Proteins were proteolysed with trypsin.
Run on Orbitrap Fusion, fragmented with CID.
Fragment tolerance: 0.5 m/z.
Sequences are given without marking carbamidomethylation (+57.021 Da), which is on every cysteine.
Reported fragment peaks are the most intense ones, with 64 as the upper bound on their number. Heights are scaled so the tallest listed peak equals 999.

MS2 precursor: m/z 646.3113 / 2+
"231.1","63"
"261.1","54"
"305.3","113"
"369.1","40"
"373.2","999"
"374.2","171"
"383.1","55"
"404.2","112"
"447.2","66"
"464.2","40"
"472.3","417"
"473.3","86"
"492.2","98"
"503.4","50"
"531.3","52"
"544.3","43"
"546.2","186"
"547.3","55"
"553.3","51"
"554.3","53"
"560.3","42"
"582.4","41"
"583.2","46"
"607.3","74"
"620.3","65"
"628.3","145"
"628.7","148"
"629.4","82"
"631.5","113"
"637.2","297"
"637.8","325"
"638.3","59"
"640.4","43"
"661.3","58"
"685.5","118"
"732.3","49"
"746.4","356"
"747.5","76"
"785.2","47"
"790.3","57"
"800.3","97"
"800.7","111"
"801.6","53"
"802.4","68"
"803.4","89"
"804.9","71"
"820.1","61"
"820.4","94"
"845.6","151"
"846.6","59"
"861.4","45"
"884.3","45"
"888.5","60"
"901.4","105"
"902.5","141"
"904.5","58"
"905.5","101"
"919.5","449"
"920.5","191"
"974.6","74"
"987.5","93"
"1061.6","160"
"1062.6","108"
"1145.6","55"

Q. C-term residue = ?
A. K (lysine).

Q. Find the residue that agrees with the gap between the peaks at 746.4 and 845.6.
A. A gap of 99.2 fits valine (V), residue mass 99.1.

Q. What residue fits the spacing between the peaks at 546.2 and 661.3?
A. A residue mass of 115.0, that of aspartate (D), matches the observed gap of 115.1.

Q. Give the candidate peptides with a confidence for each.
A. ADMEVDGAVVGTK [98%]

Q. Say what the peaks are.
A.
y8: 746.4
parent-H2O²⁺: 637.8
b5: 546.2
y9: 845.6
y7: 631.5
y3: 305.3
y4: 404.2
b10: 987.5
y8 13C: 747.5
y10: 974.6
b4: 447.2
y2-NH3: 231.1
b9: 888.5
y9 13C: 846.6
b6: 661.3
b5 13C: 547.3
b12: 1145.6
y11²⁺: 553.3
y5: 503.4

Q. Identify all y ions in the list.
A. y3, y4, y5, y7, y8, y9, y10 and y11.